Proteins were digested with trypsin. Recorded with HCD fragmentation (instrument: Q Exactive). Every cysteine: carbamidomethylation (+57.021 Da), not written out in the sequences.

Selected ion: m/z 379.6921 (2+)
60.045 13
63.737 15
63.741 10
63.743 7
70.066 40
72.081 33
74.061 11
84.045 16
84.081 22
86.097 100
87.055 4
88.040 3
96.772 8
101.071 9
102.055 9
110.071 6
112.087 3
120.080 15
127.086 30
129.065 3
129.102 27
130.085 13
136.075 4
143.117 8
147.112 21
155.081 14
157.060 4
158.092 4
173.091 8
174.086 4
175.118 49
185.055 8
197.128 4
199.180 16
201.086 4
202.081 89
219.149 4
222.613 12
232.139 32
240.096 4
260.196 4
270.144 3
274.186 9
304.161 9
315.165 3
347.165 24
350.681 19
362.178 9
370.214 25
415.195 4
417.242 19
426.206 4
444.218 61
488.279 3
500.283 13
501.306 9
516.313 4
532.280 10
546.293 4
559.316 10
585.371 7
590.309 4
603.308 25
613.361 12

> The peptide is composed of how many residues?
It contains 7 residues.

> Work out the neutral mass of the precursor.
757.370 Da, calculated as (m/z − 1.00728) × 2.

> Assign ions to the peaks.
  175.12 y1
  232.14 y2
  347.17 y3
  444.22 y4
  222.61 y4^2+
  202.08 b2
  315.17 b3
  158.09 y1-17
  426.21 y4-18
  185.06 b2-17
  60.05 a1
  174.09 a2
  70.07 P immonium
  86.10 L/I immonium
  87.06 N immonium
  88.04 D immonium
  112.09 R-17 immonium

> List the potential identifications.
* SNLPDGR: probable

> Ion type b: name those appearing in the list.
b2 and b3.

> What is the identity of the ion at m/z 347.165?
Identity of m/z 347.165: y3 - the last 3 residues (DGR), charge 1+.